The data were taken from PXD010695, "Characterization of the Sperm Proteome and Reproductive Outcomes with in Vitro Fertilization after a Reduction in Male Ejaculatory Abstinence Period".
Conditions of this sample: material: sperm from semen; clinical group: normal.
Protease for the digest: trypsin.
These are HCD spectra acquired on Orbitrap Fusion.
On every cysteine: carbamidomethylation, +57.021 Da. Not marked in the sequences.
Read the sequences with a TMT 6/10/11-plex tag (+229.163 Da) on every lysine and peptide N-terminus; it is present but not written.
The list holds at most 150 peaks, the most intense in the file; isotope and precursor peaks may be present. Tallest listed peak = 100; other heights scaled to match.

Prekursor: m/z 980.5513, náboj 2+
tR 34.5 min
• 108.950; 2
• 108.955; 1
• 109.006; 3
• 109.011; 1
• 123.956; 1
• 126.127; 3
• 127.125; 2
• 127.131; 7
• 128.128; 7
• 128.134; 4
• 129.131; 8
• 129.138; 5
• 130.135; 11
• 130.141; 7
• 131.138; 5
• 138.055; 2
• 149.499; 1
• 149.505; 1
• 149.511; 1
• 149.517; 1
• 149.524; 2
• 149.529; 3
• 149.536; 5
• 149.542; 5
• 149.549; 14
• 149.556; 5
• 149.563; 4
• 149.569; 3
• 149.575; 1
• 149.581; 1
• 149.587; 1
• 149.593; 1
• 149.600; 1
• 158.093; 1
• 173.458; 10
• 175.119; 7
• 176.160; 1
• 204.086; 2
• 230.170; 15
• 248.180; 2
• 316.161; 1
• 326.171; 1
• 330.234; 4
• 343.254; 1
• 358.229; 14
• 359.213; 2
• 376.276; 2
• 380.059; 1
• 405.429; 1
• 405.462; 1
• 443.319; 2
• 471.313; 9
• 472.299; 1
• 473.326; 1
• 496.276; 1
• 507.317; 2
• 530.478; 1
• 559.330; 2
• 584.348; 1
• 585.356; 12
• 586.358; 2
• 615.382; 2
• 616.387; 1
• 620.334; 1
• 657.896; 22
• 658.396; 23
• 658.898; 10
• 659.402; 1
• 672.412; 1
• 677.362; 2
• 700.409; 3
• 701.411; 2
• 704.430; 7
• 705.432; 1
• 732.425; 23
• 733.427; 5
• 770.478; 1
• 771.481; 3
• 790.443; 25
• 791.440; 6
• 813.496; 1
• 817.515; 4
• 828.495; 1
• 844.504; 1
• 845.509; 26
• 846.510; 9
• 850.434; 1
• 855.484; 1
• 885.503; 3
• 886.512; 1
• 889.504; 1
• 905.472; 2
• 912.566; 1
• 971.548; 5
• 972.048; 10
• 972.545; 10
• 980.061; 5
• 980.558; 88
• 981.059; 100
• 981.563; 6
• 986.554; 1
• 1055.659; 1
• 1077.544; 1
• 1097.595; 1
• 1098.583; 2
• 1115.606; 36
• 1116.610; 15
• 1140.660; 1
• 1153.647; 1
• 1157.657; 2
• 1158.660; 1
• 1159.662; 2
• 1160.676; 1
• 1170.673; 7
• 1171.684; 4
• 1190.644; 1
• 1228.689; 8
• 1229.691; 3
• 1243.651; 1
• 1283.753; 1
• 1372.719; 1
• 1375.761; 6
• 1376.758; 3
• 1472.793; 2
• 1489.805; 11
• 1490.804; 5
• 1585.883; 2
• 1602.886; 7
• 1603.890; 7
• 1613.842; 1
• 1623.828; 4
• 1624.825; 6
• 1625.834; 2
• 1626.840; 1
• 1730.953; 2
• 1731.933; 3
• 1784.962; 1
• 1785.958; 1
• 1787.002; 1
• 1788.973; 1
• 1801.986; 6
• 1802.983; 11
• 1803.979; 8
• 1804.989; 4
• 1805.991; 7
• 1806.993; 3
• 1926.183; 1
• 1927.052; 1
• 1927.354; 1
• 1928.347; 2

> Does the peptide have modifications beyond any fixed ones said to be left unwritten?
No modifications to list.

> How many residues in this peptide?
It contains 16 residues.

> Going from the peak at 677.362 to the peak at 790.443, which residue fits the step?
Peak-to-peak difference 113.081; matches leucine or isoleucine (L/I), residue mass 113.084.

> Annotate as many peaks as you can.
y1 (175.119), y6 (620.334), y7 (677.362), y8 (790.443), y9 (905.472), y11 (1115.606), y12 (1228.689), y13 (1375.761), y14 (1489.805), y15 (1602.886), b1 (358.229), b2 (471.313), b3 (585.356), b4 (732.425), b5 (845.509), b8 (1170.673), b9 (1283.753), y1-NH3 (158.093), y3-NH3 (316.161), y11-H2O (1097.595), y11-NH3 (1098.583), b8-NH3 (1153.647), a1 (330.234), a2 (443.319), a4 (704.430), a5 (817.515), precursor-H2O++ (971.548), precursor-NH3++ (972.048), precursor++ (980.558), int. PID (326.171), int. PIDLG (496.276), intact tag (230.170), tag reporter (126.127), tag reporter (127.125), tag reporter (127.131), tag reporter (128.128), tag reporter (128.134), tag reporter (129.131), tag reporter (129.138), tag reporter (130.135), tag reporter (130.141), tag reporter (131.138), b3 isotope (586.358), a4 isotope (705.432), b4 isotope (733.427), y8 isotope (791.440), b5 isotope (846.510), precursor-NH3++ isotope (972.545), precursor++ isotope (981.059), precursor++ 2nd isotope (981.563), y11 isotope (1116.610), b8 isotope (1171.684), y12 isotope (1229.691), y13 isotope (1376.758), y14 isotope (1490.804), y15 isotope (1603.890)

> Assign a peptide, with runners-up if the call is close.
1. QLNFIPIDLGSLSSAR	90%

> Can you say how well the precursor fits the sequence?
The m/z calculates to 980.5569, so the error is -5.7 ppm.

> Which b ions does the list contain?
b1, b2, b3, b4, b5, b8 and b9.